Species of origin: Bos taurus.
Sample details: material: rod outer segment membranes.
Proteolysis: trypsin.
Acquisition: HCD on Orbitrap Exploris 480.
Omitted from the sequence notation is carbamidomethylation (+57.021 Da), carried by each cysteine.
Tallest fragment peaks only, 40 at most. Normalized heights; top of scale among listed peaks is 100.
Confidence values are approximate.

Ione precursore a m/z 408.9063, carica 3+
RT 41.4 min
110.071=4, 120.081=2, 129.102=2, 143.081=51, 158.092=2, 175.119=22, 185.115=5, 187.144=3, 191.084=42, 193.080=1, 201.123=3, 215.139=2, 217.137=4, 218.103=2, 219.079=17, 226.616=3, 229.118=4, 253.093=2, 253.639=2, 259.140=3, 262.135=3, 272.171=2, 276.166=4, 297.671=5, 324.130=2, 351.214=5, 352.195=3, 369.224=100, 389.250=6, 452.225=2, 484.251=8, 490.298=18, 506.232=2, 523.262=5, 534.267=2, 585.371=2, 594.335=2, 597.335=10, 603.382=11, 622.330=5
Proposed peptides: {"KAHDAVLTLTR": "99%"}
PTMs: none
Elemental formula: C53H93N17O16
Monoisotopic mass: 1223.6986 Da
Intensity explained: 26%
Bond coverage: 7 of 10
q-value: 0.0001
Protein match: Retinal guanylyl cyclase 1 (GUCY2D, P55203)
Protein's organism: Bos taurus
Stretches of unproven order: K1-D4
Ion assignments: 110.071: imm. H; 158.092: y(1)-NH3; 175.119: y(1); 218.103: b(4)-NH3++; 226.616: b(4)++; 259.140: y(2)-NH3; 262.135: b(5)++; 276.166: y(2); 324.130: int. AHD; 389.250: y(3); 452.225: b(4); 490.298: y(4); 506.232: b(5)-NH3; 523.262: b(5); 585.371: y(5)-H2O; 594.335: a(6); 603.382: y(5); 622.330: b(6)